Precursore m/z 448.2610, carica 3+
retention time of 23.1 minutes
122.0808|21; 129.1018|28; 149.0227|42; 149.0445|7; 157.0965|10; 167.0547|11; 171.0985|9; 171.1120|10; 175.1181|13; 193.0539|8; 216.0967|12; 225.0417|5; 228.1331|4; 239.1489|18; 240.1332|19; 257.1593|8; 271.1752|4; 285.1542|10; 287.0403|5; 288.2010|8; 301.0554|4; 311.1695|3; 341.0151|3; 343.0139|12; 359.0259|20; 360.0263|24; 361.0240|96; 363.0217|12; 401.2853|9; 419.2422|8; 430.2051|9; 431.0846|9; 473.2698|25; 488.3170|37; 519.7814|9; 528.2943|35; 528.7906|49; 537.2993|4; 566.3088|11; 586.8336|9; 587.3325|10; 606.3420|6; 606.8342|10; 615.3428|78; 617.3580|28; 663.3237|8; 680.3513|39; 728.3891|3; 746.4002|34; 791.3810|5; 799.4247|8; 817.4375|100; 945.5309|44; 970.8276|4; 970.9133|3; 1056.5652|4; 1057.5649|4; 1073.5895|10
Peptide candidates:
* LGVQKAEESILR	0.99
Modifications: none | Chemical formula: C58H103N17O19 | Theoretical neutral mass: 1341.7616 Da | Error: -0.3 ppm | Bond coverage: 11 of 11 | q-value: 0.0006 | Protein: Outer dynein arm-docking complex subunit 4 (SS50377_12521, V6LS99) | Residues: 113-124 | Species: Spironucleus salmonicida | Precursor neutral mass: 1341.761 Da | Order not shown by the fragments: none
Matched peaks:
129.1018 → internal GV-CO
157.0965 → internal GV
171.1120 → b2+
175.1181 → y1+
228.1331 → internal VQ
257.1593 → internal QK
271.1752 → y2-NH3+
285.1542 → internal GVQ
288.2010 → y2+
401.2853 → y3+
473.2698 → y8++
488.3170 → y4+
528.7906 → y9-NH3++
537.2993 → y9++
586.8336 → y10++
587.3325 → y10++ M+1
606.3420 → y11-H2O++
606.8342 → y11-NH3++
615.3428 → y11++
617.3580 → y5+
728.3891 → y6-H2O+
746.4002 → y6+
799.4247 → y7-H2O+
817.4375 → y7+
945.5309 → y8+
1056.5652 → y9-NH3+
1057.5649 → y9-NH3+ M+1
1073.5895 → y9+

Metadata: The sample was prepared from Spironucleus salmonicida. Conditions of this sample: extract: native anti-HA co-immunoprecipitation eluate. The digestion used trypsin. What were the spectra measured on? Orbitrap Fusion Lumos.